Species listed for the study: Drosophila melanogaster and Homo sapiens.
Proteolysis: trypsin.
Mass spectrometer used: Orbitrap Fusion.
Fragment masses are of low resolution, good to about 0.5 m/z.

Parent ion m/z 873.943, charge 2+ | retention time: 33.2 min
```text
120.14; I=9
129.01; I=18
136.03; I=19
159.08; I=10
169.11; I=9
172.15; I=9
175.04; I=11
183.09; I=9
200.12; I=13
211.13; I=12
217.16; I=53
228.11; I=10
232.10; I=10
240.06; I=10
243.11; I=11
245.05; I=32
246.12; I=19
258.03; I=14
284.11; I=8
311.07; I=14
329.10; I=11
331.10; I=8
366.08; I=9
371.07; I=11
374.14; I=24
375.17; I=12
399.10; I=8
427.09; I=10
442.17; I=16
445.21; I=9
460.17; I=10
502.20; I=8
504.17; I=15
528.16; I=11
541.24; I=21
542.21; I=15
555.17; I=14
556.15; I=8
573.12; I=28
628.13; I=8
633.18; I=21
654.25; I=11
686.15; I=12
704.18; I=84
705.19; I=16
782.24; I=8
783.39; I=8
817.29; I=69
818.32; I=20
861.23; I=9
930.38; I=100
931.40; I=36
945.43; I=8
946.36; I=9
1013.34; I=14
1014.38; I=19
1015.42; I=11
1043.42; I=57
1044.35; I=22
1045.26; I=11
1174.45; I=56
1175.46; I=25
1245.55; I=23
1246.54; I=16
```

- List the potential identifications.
  MLEQAMILLAEEEAR [very strong]

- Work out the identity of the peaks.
  175.04 y1 | 504.17 y4 | 633.18 y5 | 817.29 y7 | 930.38 y8 | 1174.45 y10 | 1245.55 y11 | 245.05 b2 | 374.14 b3 | 502.20 b4 | 573.12 b5 | 228.11 y2-H2O | 555.17 b5-H2O | 217.16 a2 | 686.15 b6-H2O or y6-H2O | 704.18 y6 or b6 | 1043.42 y9 or b9 | 818.32 y7 M+1 | 931.40 y8 M+1 | 1175.46 y10 M+1 | 1246.54 y11 M+1